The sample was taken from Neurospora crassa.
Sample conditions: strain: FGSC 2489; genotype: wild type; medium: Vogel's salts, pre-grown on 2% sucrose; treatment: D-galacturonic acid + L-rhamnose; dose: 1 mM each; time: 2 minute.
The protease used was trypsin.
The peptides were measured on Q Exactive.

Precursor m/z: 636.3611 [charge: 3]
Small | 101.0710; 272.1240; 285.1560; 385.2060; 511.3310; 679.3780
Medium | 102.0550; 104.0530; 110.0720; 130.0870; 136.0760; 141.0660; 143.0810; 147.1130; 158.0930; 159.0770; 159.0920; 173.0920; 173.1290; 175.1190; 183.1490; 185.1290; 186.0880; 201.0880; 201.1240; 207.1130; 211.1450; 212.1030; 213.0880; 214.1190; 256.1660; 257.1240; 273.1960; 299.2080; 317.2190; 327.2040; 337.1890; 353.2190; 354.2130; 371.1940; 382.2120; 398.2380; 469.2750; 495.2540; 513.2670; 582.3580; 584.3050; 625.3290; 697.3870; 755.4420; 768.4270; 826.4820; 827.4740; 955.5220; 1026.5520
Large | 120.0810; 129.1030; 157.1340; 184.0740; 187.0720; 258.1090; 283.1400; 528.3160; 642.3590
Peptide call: N[Deamidated]AAIAAALAIAEAINPNAVK
Confidence: 98%
Modifications: deamidation on N1
Mass error: +4.8 ppm
Intensity explained: 53%
Backbone bonds with an ion: 15 of 19
Measured neutral mass: 1906.061 Da
Residues the ladder does not order: N1-A2, P16-N17, A18-V19
Annotation: 147.11 [y1] | 317.22 [y3] | 528.32 [y5] | 642.36 [y6] | 755.44 [y7] | 826.48 [y8] | 955.52 [y9] | 1026.55 [y10] | 187.07 [b2] | 258.11 [b3] | 371.19 [b4] | 513.27 [b6] | 584.31 [b7] | 697.39 [b8] | 768.43 [b9] | 129.10 [y1-18] | 130.09 [y1-17] | 299.21 [y3-18] | 625.33 [y6-17] | 495.25 [b6-18] | 679.38 [b8-18] | 159.08 [a2] | 214.12 [int(AAA)] | 256.17 [int(AAI)] | 272.12 [int(AEA)] | 283.14 [int(PNA)] | 285.16 [int(NAV)] | 327.20 [int(AAIA)] | 382.21 [int(PNAV)] | 385.21 [int(AIAE)] | 102.06 [immonium E]